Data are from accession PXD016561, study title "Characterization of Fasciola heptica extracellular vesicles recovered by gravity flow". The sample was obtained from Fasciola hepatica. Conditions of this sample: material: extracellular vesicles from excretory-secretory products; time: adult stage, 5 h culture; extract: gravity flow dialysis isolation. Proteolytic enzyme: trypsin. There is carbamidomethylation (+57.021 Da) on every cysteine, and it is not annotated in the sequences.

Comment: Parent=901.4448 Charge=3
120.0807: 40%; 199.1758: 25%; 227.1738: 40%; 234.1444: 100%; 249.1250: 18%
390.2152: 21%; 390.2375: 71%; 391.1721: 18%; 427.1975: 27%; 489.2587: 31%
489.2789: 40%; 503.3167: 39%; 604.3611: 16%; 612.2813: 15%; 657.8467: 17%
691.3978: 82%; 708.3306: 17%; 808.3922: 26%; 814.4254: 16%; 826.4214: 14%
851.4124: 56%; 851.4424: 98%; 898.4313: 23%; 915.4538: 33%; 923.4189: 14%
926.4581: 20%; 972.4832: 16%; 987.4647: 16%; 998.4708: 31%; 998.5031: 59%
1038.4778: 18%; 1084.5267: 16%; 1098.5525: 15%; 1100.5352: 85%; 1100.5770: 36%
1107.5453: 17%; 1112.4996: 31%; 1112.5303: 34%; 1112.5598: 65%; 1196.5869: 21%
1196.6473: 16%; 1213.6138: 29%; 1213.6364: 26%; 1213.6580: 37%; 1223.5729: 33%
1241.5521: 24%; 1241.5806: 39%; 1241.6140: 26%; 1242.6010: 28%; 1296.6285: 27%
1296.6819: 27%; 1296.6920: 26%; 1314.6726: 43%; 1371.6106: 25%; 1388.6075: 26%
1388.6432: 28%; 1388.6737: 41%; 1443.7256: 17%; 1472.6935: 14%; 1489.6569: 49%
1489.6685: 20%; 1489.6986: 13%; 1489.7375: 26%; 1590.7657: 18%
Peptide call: LLFDPNNTGQITFENFCSTLGVSK
Confidence: 0.99
Mods: only the fixed ones
Monoisotopic mass: 2701.3058 Da
Precursor error: +2.5 ppm
Explained intensity: 56%
Bonds covered: 17 of 23
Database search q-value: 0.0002
Observed mass: 2701.313 Da
Assigned peaks:
120.0807: 40% [imm. F]; 199.1758: 25% [?]; 227.1738: 40% [b2]; 234.1444: 100% [y2]; 249.1250: 18% [internal TF]
390.2152: 21% [?]; 390.2375: 71% [y4]; 391.1721: 18% [?]; 427.1975: 27% [?]; 489.2587: 31% [?]
489.2789: 40% [b4]; 503.3167: 39% [y5]; 604.3611: 16% [y6]; 612.2813: 15% [y11-H2O²⁺]; 657.8467: 17% [?]
691.3978: 82% [y7]; 708.3306: 17% [?]; 808.3922: 26% [?]; 814.4254: 16% [b7]; 826.4214: 14% [?]
851.4124: 56% [?]; 851.4424: 98% [y8]; 898.4313: 23% [b8-NH3]; 915.4538: 33% [b8]; 923.4189: 14% [?]
926.4581: 20% [?]; 972.4832: 16% [b9]; 987.4647: 16% [?]; 998.4708: 31% [?]; 998.5031: 59% [y9]
1038.4778: 18% [?]; 1084.5267: 16% [?]; 1098.5525: 15% [?]; 1100.5352: 85% [b10]; 1100.5770: 36% [?]
1107.5453: 17% [y20²⁺]; 1112.4996: 31% [?]; 1112.5303: 34% [y10]; 1112.5598: 65% [?]; 1196.5869: 21% [b11-NH3]
1196.6473: 16% [?]; 1213.6138: 29% [b11]; 1213.6364: 26% [?]; 1213.6580: 37% [?]; 1223.5729: 33% [y11-H2O]
1241.5521: 24% [?]; 1241.5806: 39% [y11]; 1241.6140: 26% [?]; 1242.6010: 28% [?]; 1296.6285: 27% [?]
1296.6819: 27% [b12-H2O]; 1296.6920: 26% [?]; 1314.6726: 43% [b12]; 1371.6106: 25% [y12-NH3]; 1388.6075: 26% [?]
1388.6432: 28% [y12]; 1388.6737: 41% [?]; 1443.7256: 17% [b13-H2O]; 1472.6935: 14% [y13-NH3]; 1489.6569: 49% [?]
1489.6685: 20% [?]; 1489.6986: 13% [y13]; 1489.7375: 26% [?]; 1590.7657: 18% [b14]